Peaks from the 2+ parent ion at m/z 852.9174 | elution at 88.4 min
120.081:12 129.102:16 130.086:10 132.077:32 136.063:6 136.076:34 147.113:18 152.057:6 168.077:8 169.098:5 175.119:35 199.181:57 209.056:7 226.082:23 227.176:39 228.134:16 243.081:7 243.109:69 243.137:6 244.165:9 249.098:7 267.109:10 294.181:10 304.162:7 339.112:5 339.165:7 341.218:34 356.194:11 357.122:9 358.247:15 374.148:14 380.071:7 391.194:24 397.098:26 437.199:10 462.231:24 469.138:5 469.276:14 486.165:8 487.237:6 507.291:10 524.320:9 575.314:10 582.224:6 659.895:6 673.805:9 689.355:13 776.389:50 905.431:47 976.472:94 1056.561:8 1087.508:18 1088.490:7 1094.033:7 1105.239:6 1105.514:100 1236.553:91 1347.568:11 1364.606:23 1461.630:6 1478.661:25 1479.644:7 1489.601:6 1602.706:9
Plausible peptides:
1. LLNQMEAESNLASER	secure
Modified residues: none | Molecular formula: C69H117N21O27S | Error: +3.2 ppm | From protein: Erlin (erl-1, A3QMC6)
Ions assigned: 175.119 is y1, 304.162 is y2, 391.194 is y3, 462.231 is y4, 575.314 is y5, 689.355 is y6, 776.389 is y7, 905.431 is y8, 976.472 is y9, 1105.514 is y10, 1236.553 is y11, 1364.606 is y12, 1478.661 is y13, 227.176 is b2, 341.218 is b3, 469.276 is b4, 1087.508 is y10-H2O, 1088.490 is y10-NH3, 673.805 is y12-H2O^2, 1461.630 is y13-NH3, 199.181 is a2, 228.134 is internal LN, 243.109 is internal NQ, 356.194 is internal LNQ, 374.148 is internal NQM, 487.237 is internal LNQM

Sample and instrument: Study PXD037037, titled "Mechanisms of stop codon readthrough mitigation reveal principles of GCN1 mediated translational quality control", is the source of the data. The study's record names Caenorhabditis elegans and Homo sapiens. Digestion enzyme: trypsin. Instrument: Q Exactive HF (fragmentation by HCD).